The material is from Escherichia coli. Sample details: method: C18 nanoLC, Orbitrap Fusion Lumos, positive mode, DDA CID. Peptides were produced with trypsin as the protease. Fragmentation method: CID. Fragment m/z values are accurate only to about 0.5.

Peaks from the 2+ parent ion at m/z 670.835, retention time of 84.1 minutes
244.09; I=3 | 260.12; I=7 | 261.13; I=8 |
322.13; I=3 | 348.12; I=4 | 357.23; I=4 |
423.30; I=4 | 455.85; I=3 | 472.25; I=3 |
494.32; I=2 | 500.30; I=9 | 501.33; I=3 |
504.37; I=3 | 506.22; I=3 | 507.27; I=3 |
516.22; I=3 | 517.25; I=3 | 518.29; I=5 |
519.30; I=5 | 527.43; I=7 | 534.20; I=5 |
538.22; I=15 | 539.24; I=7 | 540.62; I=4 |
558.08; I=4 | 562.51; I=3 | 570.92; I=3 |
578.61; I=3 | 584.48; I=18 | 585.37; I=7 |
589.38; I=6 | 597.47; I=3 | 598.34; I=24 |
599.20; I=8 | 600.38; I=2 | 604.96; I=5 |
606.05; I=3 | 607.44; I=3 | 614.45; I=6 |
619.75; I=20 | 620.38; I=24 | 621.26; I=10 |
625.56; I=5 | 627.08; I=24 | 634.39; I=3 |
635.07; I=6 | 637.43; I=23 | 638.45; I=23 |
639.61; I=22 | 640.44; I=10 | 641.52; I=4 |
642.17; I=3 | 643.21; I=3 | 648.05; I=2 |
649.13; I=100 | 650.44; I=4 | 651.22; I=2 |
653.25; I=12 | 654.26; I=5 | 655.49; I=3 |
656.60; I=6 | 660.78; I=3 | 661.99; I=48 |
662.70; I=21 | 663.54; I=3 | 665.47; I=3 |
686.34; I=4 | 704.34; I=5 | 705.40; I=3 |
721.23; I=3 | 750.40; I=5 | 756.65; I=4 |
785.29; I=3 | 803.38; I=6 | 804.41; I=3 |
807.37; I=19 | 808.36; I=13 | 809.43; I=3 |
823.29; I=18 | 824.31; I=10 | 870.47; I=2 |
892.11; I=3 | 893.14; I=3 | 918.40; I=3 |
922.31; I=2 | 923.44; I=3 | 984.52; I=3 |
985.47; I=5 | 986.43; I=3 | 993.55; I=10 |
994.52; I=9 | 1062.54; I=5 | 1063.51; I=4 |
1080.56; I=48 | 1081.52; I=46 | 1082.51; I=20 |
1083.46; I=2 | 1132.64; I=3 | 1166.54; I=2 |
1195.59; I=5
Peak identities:
- 322.13: y2
- 423.30: y3
- 538.22: y4
- 637.43: y5
- 750.40: y6
- 807.37: y7
- 993.55: y8
- 1080.56: y9
- 261.13: b2
- 348.12: b3
- 534.20: b4
- 704.34: b6
- 803.38: b7
- 918.40: b8
- 1166.54: b10
- 620.38: y5-NH3
- 1062.54: y9-H2O
- 516.22: b4-H2O
- 686.34: b6-H2O
- 506.22: a4
- 661.99: p-H2O++
- 662.70: p-NH3++
- 621.26: y5-NH3 13C
- 804.41: b7 13C
- 808.36: y7 13C
Ranking:
  LM[+15.9949]SWGLVDTFR, 0.99
Modified residues: oxidation on M2
Elemental formula: C61H93N15O17S
Calculated mass: 1339.6595 Da
Intensity explained: 33%
Bond coverage: 9 of 10
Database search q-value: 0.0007
Precursor neutral mass: 1339.655 Da